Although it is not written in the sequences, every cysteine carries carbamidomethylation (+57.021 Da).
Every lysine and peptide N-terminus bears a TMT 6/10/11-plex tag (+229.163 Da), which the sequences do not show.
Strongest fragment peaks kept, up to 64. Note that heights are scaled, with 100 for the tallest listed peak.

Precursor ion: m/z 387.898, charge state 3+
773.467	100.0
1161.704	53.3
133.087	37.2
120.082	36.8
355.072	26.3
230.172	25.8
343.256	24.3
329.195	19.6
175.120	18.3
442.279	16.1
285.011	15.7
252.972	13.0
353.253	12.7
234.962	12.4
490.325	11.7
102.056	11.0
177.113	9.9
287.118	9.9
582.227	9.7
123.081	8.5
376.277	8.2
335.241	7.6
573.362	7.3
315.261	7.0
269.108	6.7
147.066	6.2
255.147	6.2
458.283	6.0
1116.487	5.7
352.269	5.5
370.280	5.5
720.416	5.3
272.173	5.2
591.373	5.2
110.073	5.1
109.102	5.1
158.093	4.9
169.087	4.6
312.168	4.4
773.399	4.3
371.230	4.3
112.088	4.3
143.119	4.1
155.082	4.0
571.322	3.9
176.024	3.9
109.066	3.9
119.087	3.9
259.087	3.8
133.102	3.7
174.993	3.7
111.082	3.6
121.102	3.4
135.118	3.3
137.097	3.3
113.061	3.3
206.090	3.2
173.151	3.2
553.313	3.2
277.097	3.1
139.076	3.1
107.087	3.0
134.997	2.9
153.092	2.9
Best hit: LFTELGPR 99%
Modified residues: only the fixed ones; Chemical formula: C51[13C]4H89N12[15N]O14; Matched intensity: 33%; Backbone bonds with an ion: 7 of 7; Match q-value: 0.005; Species: Cupriavidus necator; Neutral mass: 1160.672 Da; Order not fixed by the main ion series: none
Explained peaks:
773.467	100.0 "?"
1161.704	53.3 "?"
133.087	37.2 "?"
120.082	36.8 "immonium F"
355.072	26.3 "?"
230.172	25.8 "cleaved tag"
343.256	24.3 "b1"
329.195	19.6 "y3"
175.120	18.3 "y1"
442.279	16.1 "y4"
285.011	15.7 "?"
252.972	13.0 "?"
353.253	12.7 "?"
234.962	12.4 "?"
490.325	11.7 "b2"
102.056	11.0 "immonium E"
177.113	9.9 "?"
287.118	9.9 "?"
582.227	9.7 "?"
123.081	8.5 "?"
376.277	8.2 "?"
335.241	7.6 "?"
573.362	7.3 "b3-18"
315.261	7.0 "a1"
269.108	6.7 "?"
147.066	6.2 "?"
255.147	6.2 "y2-17"
458.283	6.0 "?"
1116.487	5.7 "?"
352.269	5.5 "?"
370.280	5.5 "?"
720.416	5.3 "b4"
272.173	5.2 "y2"
591.373	5.2 "b3"
110.073	5.1 "?"
109.102	5.1 "?"
158.093	4.9 "y1-17"
169.087	4.6 "?"
312.168	4.4 "y3-17"
773.399	4.3 "?"
371.230	4.3 "?"
112.088	4.3 "immonium R-17"
143.119	4.1 "?"
155.082	4.0 "?"
571.322	3.9 "y5"
176.024	3.9 "?"
109.066	3.9 "?"
119.087	3.9 "?"
259.087	3.8 "?"
133.102	3.7 "?"
174.993	3.7 "?"
111.082	3.6 "?"
121.102	3.4 "?"
135.118	3.3 "?"
137.097	3.3 "?"
113.061	3.3 "?"
206.090	3.2 "?"
173.151	3.2 "?"
553.313	3.2 "y5-18"
277.097	3.1 "?"
139.076	3.1 "?"
107.087	3.0 "?"
134.997	2.9 "?"
153.092	2.9 "?"

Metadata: Species of origin: Cupriavidus necator H16. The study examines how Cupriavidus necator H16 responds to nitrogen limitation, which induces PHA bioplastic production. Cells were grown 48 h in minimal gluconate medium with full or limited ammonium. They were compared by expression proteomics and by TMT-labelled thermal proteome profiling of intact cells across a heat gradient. Experimental condition: strain: H16; material: cells. Proteins were subjected to digestion with trypsin. The instrument used was Q Exactive. These are deconvoluted peaks, so an ion of higher charge, the precursor included, can appear at its 1+ m/z.